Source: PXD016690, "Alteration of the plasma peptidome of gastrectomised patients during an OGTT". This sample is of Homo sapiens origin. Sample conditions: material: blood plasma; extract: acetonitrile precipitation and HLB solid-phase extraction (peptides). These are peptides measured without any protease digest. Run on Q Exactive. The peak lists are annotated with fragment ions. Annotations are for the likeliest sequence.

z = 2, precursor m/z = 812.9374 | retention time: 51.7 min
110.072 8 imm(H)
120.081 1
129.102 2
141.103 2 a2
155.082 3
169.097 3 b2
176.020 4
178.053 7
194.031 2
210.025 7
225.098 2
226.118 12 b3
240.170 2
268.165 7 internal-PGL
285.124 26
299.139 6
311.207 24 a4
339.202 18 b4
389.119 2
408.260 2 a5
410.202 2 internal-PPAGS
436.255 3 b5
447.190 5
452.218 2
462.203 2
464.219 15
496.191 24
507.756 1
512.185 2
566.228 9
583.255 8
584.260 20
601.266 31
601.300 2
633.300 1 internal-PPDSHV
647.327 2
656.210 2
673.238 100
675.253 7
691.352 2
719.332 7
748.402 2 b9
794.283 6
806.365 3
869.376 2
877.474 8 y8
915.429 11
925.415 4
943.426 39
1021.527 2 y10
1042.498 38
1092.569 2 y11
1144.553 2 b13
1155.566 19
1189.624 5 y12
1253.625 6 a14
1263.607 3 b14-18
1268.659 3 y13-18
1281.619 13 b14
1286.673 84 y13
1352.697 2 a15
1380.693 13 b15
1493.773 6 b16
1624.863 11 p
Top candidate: APGLPPAGSPPDSHVLL
Confidence: firm, 99%
Modifications: none
Elemental formula: C74H117N19O22
Monoisotopic mass: 1623.8621 Da
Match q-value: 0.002
Protein's organism: Homo sapiens